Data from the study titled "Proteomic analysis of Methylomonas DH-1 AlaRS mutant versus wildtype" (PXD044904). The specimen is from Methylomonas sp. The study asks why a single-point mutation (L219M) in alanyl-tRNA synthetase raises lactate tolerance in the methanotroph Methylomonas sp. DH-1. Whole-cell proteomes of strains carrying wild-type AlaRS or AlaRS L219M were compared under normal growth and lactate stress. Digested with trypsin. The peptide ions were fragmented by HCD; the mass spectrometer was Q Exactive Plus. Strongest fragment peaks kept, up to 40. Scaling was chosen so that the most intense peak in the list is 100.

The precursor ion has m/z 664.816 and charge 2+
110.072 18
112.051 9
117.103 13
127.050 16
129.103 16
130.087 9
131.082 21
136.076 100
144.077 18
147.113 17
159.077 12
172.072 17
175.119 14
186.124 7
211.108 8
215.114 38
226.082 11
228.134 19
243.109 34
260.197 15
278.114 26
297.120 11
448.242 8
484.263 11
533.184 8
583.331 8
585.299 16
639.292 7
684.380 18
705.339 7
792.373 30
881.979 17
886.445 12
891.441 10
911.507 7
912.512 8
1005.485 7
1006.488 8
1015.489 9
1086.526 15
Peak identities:
147.113 → y1
448.242 → y4
585.299 → y5
886.445 → y8
1015.489 → y9
1086.526 → y10
172.072 → b1
243.109 → b2
129.103 → y1-H2O
130.087 → y1-NH3
226.082 → b2-NH3
297.120 → b3-NH3
144.077 → a1
215.114 → a2
110.072 → imm H
Putative peptide: [Carbamidomethyl]-NAAEGMIHATEK (0.70); else another sequence or form (0.30)
Neutral mass: 1327.617 Da